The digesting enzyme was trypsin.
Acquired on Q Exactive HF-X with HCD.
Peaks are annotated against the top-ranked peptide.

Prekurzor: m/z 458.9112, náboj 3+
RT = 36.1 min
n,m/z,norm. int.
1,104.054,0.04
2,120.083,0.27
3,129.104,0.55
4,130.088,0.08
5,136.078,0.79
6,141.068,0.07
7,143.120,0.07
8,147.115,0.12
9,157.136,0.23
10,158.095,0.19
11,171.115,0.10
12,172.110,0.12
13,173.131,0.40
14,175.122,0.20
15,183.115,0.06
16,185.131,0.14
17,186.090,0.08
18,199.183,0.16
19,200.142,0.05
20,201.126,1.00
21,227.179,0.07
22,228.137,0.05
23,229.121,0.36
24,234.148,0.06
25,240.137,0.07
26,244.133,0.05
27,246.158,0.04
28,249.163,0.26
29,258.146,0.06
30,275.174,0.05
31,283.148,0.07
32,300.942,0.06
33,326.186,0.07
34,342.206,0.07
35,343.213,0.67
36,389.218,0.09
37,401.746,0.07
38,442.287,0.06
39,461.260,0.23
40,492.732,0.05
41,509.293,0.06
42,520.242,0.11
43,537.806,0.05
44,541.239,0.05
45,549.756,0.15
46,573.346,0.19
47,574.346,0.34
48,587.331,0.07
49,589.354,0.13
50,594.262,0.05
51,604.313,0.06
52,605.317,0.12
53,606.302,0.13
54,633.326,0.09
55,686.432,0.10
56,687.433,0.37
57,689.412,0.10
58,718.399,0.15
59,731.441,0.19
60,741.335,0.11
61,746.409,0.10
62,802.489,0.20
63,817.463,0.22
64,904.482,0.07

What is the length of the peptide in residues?
It contains 12 residues.

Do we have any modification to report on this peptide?
Negative.

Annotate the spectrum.
y1 +R = 175.122 | y2 +A = 246.158 | y3 +P = 343.213 | y3²⁺ = 172.110 | y4 +V = 442.287 | y5 +F = 589.354 | y6 +E = 718.399 | y7 +V = 817.463 | y9²⁺ +EK = 537.806 | b2 +NA = 186.090 | y3-NH3 = 326.186 | b5-NH3 = 541.239 | a2 = 158.095 | immonium F = 120.083

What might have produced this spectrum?
NADEKVEFVPAR
ID confidence: confident

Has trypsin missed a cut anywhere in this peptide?
1 (after K5).

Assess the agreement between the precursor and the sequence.
Since the calculated m/z is 458.9053, the error works out to +13.0 ppm.

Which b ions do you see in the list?
b2.

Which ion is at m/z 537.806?
What appears at m/z 537.806 is y9²⁺, namely the last 9 residues (EKVEFVPAR), charge 2+.